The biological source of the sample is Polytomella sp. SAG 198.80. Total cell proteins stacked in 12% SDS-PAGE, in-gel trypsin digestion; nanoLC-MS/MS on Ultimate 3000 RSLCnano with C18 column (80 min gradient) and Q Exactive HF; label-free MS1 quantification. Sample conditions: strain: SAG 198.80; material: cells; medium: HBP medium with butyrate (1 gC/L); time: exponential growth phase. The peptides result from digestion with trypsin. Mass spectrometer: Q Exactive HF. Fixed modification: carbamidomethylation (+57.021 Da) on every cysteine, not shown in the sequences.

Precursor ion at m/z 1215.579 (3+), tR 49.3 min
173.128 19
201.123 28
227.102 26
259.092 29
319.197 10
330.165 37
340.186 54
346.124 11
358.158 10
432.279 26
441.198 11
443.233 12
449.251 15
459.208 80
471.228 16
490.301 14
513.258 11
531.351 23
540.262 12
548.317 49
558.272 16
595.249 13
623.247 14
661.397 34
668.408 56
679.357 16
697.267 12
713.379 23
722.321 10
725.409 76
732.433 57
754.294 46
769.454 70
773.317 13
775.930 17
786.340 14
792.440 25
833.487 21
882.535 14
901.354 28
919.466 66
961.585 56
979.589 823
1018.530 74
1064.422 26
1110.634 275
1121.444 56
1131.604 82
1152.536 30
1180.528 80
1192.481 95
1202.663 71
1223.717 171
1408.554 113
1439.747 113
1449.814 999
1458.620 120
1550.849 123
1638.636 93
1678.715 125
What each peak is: 319.20: y3 | 432.28: y4 | 531.35: y5 | 668.41: y6 | 769.45: y7 | 882.54: y8 | 979.59: y9 | 490.30: y9^2 | 1110.63: y10 | 1223.72: y11 | 1449.81: y13 | 725.41: y13^2 | 1550.85: y14 | 775.93: y14^2 | 201.12: b2 | 330.17: b3 | 459.21: b4 | 558.27: b5 | 1180.53: b12 | 1458.62: b14 | 1678.72: b16 | 961.59: y9-H2O | 441.20: b4-H2O | 540.26: b5-H2O | 173.13: a2 | 227.10: PE internal | 259.09: EE internal | 340.19: PEL internal | 346.12: TDE internal | 358.16: EEV internal | 443.23: MPLT internal | 449.25: PLTH internal | 471.23: PELM internal | 548.32: PLTHV internal | 661.40: PLTHVL internal
Rank 1: SLEEVGAGDQGHMFGYATDETPELMPLTHVLATK [0.99]
Chemical formula: C159H246N40O54S2
Theoretical neutral mass: 3643.7174 Da
Share of listed intensity explained: 76%
Cleavages seen: 18 of 33
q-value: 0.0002
Protein: S-adenosylmethionine synthase (PPAR00522_LOCUS7771, A0A7S0YBR9)
Measured neutral mass: 3643.715 Da
Stretches of unproven order: S1-L2, G6-H12, M13-F14, G15-Y16, A17-E20, P22-E23, A32-K34